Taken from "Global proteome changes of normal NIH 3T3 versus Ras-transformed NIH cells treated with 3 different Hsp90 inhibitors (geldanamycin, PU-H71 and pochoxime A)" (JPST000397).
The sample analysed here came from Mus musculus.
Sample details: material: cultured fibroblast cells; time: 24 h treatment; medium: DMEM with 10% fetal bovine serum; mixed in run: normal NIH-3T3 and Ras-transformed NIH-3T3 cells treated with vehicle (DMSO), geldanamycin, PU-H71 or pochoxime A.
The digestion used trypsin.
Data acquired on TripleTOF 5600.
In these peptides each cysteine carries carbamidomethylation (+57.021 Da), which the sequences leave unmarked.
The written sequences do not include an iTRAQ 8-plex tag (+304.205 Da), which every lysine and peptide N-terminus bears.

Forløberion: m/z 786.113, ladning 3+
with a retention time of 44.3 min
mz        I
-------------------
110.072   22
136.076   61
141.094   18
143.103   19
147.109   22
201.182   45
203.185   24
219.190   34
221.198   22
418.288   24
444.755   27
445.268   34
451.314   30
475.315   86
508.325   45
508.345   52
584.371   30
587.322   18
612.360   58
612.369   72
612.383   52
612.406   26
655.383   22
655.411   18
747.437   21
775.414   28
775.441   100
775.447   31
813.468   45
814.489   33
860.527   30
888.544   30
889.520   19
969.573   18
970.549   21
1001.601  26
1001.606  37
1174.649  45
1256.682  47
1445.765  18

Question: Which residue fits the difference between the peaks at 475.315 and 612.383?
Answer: Gap of 137.068 observed, consistent with residue mass 137.059 for histidine (H).

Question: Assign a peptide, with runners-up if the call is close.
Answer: IGHYILGDTLGVGTFGK
Match confidence: very high, 99%

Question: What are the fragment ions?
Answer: {"b4+": 775.441, "b2+": 475.315, "imm(Y)": 136.076, "y2+": 508.345, "b3+": 612.383, "b9-H2O+": 1256.682, "y5+": 813.468, "b6+": 1001.606, "a3+": 584.371, "y1+": 451.314, "imm(H)": 110.072, "b8++": 587.322, "y3+": 655.411, "y7+": 969.573}

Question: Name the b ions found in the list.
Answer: b2, b3, b4, b6 and b8.